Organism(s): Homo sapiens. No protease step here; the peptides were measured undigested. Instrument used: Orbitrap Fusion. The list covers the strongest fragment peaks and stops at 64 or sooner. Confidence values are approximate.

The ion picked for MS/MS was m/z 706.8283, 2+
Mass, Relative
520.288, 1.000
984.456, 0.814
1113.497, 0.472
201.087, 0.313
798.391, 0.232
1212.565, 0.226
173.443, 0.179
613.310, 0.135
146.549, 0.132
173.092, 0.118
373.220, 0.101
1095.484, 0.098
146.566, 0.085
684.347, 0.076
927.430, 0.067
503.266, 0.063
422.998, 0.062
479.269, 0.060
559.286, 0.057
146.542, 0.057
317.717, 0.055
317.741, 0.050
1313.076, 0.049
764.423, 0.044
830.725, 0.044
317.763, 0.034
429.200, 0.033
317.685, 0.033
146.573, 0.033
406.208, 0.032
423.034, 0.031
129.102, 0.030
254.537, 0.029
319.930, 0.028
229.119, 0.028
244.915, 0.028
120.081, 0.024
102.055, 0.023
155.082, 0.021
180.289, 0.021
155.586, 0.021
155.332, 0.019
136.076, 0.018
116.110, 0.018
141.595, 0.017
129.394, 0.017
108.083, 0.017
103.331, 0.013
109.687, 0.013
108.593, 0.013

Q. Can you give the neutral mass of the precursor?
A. It is 1411.642 Da, since (m/z − 1.00728) × 2 gives that value.

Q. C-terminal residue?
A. Phenylalanine (F)

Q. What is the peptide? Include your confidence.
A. AEVEGENAQRYF
Est. probability: 0.99
Lower-ranked matches: nothing close

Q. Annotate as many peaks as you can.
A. 102.055 -> immonium E, 120.081 -> immonium F, 136.076 -> immonium Y, 173.092 -> a2+, 201.087 -> b2+, 229.119 -> internal EV, 429.200 -> b4+, 613.310 -> y4+, 684.347 -> y5+, 798.391 -> y6+, 927.430 -> y7+, 984.456 -> y8+, 1095.484 -> y9-H2O+, 1113.497 -> y9+, 1212.565 -> y10+

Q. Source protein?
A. Ras GTPase-activating-like protein IQGAP3 (IQGAP3, Q86VI3), residues 474 to 485.

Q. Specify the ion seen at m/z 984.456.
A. At m/z 984.456 the ion is y8+, which denotes the last 8 residues (GENAQRYF), charge 1+.